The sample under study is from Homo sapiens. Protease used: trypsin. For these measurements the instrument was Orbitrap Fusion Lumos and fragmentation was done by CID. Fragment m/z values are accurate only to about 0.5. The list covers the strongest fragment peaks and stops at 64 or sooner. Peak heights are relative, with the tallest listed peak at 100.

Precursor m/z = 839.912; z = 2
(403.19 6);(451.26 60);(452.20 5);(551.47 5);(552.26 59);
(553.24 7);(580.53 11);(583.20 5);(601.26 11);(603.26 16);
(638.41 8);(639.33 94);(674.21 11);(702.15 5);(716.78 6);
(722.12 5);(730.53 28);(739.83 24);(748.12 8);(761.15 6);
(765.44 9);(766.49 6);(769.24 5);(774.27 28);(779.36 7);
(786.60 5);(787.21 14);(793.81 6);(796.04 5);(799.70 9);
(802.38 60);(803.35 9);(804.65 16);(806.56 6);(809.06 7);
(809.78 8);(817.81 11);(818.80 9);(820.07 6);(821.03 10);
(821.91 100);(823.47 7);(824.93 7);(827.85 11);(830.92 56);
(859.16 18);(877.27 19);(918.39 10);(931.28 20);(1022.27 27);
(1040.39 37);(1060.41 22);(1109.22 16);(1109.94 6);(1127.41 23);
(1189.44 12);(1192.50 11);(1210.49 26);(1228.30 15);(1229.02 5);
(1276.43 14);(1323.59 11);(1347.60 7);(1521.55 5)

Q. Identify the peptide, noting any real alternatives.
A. SLMASEEEYSTK[+304.2071]
Confidence in the match: almost certain, 99%

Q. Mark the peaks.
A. b4 at 403.19, y1 at 451.26, y1 iso1 at 452.20, y2 at 552.26, y2 iso1 at 553.24, b6-H2O at 601.26, y3 at 639.33, y9++ at 674.21, y10++ at 739.83, b7 at 748.12, y4 at 802.38, y4 iso1 at 803.35, precursor-H2O++ at 830.92, b8 at 877.27, y5 at 931.28, b9-H2O at 1022.27, b9 at 1040.39, y6 at 1060.41, b10 at 1127.41, y7 at 1189.44, b11-H2O at 1210.49, b11 at 1228.30, y8 at 1276.43, y9 at 1347.60

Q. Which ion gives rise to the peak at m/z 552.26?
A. The ion y2 accounts for m/z 552.26: the last 2 residues (TK), charge 1+.

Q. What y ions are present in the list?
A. y1, y2, y3, y4, y5, y6, y7, y8, y9 and y10.

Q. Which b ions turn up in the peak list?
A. b4, b7, b8, b9, b10 and b11.

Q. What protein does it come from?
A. Isoform 2 of Tropomyosin beta chain (TPM2, P07951-2), residues 206 to 217; the same sequence is also encoded elsewhere (other genes: 1).